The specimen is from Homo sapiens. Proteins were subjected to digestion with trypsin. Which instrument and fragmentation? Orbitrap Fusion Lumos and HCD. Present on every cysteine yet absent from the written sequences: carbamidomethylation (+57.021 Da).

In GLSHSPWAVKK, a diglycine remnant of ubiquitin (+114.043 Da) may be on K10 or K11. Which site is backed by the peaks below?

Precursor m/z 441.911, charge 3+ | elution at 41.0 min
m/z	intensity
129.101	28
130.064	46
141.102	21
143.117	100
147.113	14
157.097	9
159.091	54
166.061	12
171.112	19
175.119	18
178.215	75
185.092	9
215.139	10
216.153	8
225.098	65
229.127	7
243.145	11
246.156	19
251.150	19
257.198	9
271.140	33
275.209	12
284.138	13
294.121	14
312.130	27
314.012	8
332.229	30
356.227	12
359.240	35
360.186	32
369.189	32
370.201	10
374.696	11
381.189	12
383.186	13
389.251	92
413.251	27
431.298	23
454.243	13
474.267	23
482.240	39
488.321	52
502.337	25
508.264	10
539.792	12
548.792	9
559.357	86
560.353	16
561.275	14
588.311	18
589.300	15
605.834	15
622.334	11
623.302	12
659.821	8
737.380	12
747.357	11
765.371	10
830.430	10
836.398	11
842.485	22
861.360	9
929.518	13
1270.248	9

The peptide is GLSHSPWAVK[+114.0429]K; the site is K10. The fragment evidence, y1 at 147.113 and b10++ at 589.300, agrees with K10 but not with K11.

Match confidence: near certain
Fragment assignments: 129.10 y1-H2O | 143.12 a2 | 147.11 y1 | 159.09 Imm-W | 171.11 b2 | 294.12 int. SHS-H2O | 312.13 int. SHS | 383.19 b7++ | 389.25 y2 | 413.25 int. AVK[+114.0429] | 454.24 a5 | 482.24 b5 | 488.32 y3 | 559.36 y4 | 561.28 b6-H2O | 589.30 b10++ | 747.36 b7-H2O | 765.37 b7 | 836.40 b8 | 842.49 y6 | 929.52 y7